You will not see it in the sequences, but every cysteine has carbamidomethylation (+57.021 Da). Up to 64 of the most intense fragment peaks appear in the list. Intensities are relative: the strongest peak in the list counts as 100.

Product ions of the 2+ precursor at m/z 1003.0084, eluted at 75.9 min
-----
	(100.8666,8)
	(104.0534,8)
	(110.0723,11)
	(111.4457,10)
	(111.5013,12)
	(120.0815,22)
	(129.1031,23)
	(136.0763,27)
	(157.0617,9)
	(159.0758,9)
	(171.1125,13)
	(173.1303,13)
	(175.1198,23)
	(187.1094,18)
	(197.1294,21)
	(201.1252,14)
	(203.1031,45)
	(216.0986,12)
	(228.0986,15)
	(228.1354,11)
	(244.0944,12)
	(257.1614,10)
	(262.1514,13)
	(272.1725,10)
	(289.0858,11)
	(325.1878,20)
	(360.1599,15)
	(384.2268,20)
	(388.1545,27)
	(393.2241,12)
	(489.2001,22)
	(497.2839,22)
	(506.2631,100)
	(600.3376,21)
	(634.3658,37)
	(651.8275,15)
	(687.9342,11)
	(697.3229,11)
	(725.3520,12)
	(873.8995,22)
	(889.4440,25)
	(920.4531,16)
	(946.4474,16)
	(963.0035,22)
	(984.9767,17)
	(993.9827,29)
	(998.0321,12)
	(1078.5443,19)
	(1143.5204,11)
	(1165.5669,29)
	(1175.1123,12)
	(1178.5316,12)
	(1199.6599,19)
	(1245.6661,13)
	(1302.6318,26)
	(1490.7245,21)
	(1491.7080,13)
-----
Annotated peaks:
  175.1198 y1
  393.2241 y3
  634.3658 y5
  1078.5443 y9
  1165.5669 y10
  1302.6318 y11
  651.8275 y11 2+
  1490.7245 y13
  889.4440 y16 2+
  946.4474 y17 2+
  228.1354 b2
  1143.5204 b11
  993.9827 prec-H2O 2+
  110.0723 immonium H
  120.0815 immonium F
Sequence: LNTSVSTHSSELDQLFAR
Conf.: high, 99%
Other candidates: none
Mass error: +5.5 ppm
Intensity explained: 29%
Bond coverage: 10 of 17
Observed mass: 2004.002 Da
Order not shown by the fragments: T3-V5, S6-T7, S10-E11, L12-D13, Q14-L15, F16-A17

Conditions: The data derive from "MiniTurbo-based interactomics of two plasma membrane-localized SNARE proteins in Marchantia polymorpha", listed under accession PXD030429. Sample: Marchantia polymorpha. Digestion enzyme: trypsin. Fragment spectra were generated by HCD and measured on Q Exactive.